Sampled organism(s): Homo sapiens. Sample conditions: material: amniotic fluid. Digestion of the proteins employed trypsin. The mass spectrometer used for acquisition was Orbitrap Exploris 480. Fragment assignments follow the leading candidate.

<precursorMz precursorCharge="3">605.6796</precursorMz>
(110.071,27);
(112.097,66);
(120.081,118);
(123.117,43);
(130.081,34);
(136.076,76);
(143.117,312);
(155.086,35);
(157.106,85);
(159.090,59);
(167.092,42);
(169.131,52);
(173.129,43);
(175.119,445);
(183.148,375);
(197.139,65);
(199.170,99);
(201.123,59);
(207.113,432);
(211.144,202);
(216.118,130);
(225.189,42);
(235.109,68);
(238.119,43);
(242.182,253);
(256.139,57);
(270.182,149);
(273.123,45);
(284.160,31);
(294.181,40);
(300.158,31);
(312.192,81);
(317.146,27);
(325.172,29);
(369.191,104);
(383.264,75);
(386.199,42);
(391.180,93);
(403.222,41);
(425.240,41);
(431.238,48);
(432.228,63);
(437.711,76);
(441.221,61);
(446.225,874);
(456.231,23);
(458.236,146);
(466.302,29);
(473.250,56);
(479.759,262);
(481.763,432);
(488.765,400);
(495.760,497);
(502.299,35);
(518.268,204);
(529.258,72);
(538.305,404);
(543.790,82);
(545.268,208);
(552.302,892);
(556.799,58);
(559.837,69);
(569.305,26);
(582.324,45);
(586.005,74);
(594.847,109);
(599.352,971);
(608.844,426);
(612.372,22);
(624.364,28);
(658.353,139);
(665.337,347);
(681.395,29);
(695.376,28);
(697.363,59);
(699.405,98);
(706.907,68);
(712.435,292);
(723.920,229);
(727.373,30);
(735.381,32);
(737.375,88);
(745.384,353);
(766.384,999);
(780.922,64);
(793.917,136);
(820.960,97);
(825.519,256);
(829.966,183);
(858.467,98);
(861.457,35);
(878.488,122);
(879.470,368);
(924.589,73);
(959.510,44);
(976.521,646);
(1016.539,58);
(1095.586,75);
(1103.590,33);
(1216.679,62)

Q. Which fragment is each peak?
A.
110.07 → immonium H
175.12 → y1
273.12 → y2-NH3
369.19 → b3
386.20 → y3-NH3
425.24 → int(PVLD)
437.71 → b7-NH3(2+)
446.23 → b7(2+)
495.76 → b8(2+)
502.30 → y4
543.79 → b9-NH3(2+)
552.30 → b9(2+)
559.84 → y9(2+)
569.31 → b5
582.32 → y5-NH3
599.35 → y5
608.84 → b10(2+)
697.36 → b6
706.91 → b12(2+)
712.44 → y6
723.92 → y12(2+)
820.96 → b14(2+)
825.52 → y7
829.97 → y14(2+)
924.59 → y8
1103.59 → b9
1216.68 → b10

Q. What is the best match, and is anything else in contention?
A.
1. RPDSLQH(cam)VLLPVLDR (probable, 90%)

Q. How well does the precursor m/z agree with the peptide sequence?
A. A theoretical m/z of 605.6794 puts the error at +0.4 ppm.

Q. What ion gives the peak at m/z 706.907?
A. The ion observed at m/z 706.907 is b12(2+). It represents the first 12 residues (RPDSLQHVLLPV), charge 2+.

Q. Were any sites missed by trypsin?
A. None were missed.